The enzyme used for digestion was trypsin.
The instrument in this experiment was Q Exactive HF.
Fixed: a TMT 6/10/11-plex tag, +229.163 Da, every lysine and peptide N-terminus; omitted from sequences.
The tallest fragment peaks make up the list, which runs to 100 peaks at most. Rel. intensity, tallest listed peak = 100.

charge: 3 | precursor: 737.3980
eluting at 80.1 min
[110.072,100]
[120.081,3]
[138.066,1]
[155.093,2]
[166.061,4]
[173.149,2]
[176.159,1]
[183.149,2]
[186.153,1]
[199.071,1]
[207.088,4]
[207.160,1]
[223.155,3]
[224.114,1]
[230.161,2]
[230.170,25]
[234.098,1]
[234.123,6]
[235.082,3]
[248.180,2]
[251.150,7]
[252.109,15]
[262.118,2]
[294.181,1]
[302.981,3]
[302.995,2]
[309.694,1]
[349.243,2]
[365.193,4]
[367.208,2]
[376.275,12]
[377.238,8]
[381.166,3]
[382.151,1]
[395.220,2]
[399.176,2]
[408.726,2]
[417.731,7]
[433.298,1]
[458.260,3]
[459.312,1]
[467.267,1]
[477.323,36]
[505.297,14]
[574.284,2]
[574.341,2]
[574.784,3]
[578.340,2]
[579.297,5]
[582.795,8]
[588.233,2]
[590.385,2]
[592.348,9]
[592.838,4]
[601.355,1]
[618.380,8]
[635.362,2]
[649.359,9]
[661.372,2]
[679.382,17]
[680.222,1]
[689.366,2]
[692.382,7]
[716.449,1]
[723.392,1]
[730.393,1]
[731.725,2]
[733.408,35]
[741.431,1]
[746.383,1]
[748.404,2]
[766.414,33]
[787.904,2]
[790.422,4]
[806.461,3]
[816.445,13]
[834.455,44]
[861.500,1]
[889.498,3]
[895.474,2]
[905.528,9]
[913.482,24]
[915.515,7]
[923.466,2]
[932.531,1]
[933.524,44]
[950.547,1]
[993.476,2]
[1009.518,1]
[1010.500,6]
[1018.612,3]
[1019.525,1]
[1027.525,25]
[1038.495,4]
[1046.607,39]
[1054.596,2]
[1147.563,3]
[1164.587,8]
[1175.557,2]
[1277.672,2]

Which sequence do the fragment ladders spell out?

Given a precursor m/z of 737.3980 and a charge of 3+, the neutral mass equals 2209.172 Da.

y ions: C-terminus first, starting mass water plus a proton (19.018):
y1 376.275: +357.257 = K(+229.16)
y2 477.323: +101.048 = T
y3 592.348: +115.025 = D
y4 679.382: +87.034 = S
y5 766.414: +87.032 = S
y6 913.482: +147.068 = F
y7 1027.525: +114.043 = N
y8 1164.587: +137.062 = H
y9 1277.672: +113.085 = L/I
Delta (MH+ - last y): 932.51 = a gap, left open

Starting from a proton (1.007), the b series reads from the N-terminus:
b1 377.238: +376.231 = F with the terminal +229.16
b2 505.297: +128.059 = Q
b3 618.380: +113.083 = L/I
b4 733.408: +115.028 = D
b5 834.455: +101.047 = T
b6 933.524: +99.069 = V
b7 1046.607: +113.083 = L/I

The matching peptide is FQLDTVLHNFSSDTK; 2209.178 Da is its calculated mass. The masses do not tell L from I, so that choice is not read from the ladders.

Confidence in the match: 99%
Fragment annotation: 110.072 imm(H), 120.081 imm(F), 223.155 LH-CO internal, 224.114 HN-CO internal, 230.161 y2-H2O++, 230.170 intact tag, 234.123 NF-CO internal, 251.150 LH internal, 252.109 HN internal, 262.118 NF internal, 349.243 a1, 365.193 LHN internal, 376.275 y1, 377.238 b1, 399.176 HNF internal, 459.312 y2-H2O, 477.323 y2, 505.297 b2, 574.284 y8-NH3++, 574.341 y3-H2O, 574.784 y8-NH3++ iso1, 582.795 y8++, 590.385 a3, 592.348 y3, 601.355 b3-NH3, 618.380 b3, 649.359 b9++, 661.372 y4-H2O, 679.382 y4, 730.393 y11-H2O++, 731.725 precursor-NH3+++, 733.408 b4, 748.404 y5-H2O, 766.414 y5, 787.904 y12-H2O++, 806.461 a5, 816.445 b5-H2O, 834.455 b5, 895.474 y6-H2O, 905.528 a6, 913.482 y6, 915.515 b6-H2O, 933.524 b6, 1009.518 y7-H2O, 1010.500 y7-NH3, 1018.612 a7, 1027.525 y7, 1046.607 b7, 1147.563 y8-NH3, 1164.587 y8, 1277.672 y9